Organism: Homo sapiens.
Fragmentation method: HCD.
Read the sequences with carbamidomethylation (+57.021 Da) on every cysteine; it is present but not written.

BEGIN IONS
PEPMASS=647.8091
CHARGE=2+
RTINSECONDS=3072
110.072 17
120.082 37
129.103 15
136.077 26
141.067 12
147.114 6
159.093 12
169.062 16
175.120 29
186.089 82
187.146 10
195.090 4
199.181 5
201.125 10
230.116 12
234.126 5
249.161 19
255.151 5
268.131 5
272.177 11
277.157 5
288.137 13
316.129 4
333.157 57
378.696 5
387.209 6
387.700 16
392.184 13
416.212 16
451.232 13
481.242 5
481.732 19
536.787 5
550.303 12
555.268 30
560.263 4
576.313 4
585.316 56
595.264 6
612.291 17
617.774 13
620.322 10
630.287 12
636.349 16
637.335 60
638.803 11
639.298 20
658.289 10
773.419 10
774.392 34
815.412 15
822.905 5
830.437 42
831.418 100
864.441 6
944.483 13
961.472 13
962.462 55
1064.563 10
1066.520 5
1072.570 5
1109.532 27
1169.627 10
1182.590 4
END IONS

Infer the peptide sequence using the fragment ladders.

The precursor, m/z 647.8091 with charge state 2+, has neutral mass 1293.604 Da.

Reading the y ions from the C-terminus, with water plus a proton (19.018) as the start:
y1 175.120: +156.102 = R
y3 451.232: +276.112 = tentatively E + F, order unknown
y4 550.303: +99.071 = V
y5 637.335: +87.032 = S
y6 774.392: +137.057 = H
y7 831.418: +57.026 = G
y8 962.462: +131.044 = M
y9 1109.532: +147.070 = F
Step from the final y ion to the whole peptide (MH+): 185.08 = tentatively A + N, or G + Q, order unknown

b ions in order from the N-terminus, measured from a proton (1.007):
b2 186.089: +185.082 = tentatively A + N, or G + Q, order unknown
b3 333.157: +147.068 = F
b? 658.289: +325.132 = a gap of unknown composition

What the steps support is [185.082 Da]FMGHSV[276.112 Da]R; they leave the rest open.

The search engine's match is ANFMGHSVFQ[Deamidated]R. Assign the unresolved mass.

The gap of 185.082 is AN, calculated 185.080.
The gap of 276.112 is FQ[Deamidated], calculated 276.111.
The whole peptide comes to 1293.592 Da, against 1293.604 measured.

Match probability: 0.99
Identified fragments: y1 +R 175.120, y3 +FQ[Deamidated] 451.232, y4 +V 550.303, y5 +S 637.335, y6 +H 774.392, y6^2 387.700, y7 +G 831.418, y7^2 416.212, y8 +M 962.462, y8^2 481.732, y9 +F 1109.532, y9^2 555.268, y10^2 +N 612.291, b2 +AN 186.089, b3 +F 333.157, b6 +MGH 658.289, y6-18^2 378.696, b2-17 169.062, b3-17 316.129, a6 630.287, prec-18^2 638.803, prec-17^2 639.298, internal GH 195.090, immonium H 110.072, immonium F 120.082